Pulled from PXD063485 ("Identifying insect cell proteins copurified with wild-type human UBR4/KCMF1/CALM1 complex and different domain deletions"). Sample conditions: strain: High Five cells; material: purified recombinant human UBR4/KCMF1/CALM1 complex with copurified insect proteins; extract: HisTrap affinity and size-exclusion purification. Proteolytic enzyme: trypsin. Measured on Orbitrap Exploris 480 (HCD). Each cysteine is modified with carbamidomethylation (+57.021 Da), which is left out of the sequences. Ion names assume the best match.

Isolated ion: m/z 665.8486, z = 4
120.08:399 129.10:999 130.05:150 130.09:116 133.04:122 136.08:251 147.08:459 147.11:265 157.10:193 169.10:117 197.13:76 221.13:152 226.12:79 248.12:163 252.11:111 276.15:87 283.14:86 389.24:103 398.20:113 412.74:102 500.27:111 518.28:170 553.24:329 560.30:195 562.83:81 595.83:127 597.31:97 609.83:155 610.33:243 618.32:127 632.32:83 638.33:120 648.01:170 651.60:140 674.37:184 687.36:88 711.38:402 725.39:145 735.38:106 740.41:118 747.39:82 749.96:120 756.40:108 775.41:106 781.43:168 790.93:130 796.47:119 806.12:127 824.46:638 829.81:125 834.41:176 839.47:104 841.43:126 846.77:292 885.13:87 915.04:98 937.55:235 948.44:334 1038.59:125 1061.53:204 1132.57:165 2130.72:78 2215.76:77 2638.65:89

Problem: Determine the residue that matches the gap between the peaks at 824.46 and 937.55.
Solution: The step is 113.09; leucine or isoleucine (L/I) has residue mass 113.08 and matches it.

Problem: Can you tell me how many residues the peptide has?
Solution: The peptide is 25 residues long.

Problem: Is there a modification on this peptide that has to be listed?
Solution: None.

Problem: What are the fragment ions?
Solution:
129.10  y1-H2O+
824.46  b8+
711.38  b7+
120.08  immonium F
948.44  y8+
147.11  y1+
937.55  b9+
1061.53  y9+
674.37  y6+
834.41  y7+
518.28  y4+
1132.57  y10+
1038.59  b10+
133.04  immonium C(cam)
796.47  a8+
130.09  y1-NH3+
500.27  y4-H2O+
756.40  b15-NH3++
389.24  y3+
412.74  b8++
276.15  y2+

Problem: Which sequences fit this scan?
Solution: AERPTGVLLTFGGQTALNCGVELEK (99%)

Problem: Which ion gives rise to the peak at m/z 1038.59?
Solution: The peak at m/z 1038.59 is assigned to b10+, which represents the first 10 residues (AERPTGVLLT), charge 1+.

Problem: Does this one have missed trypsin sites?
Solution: There are none.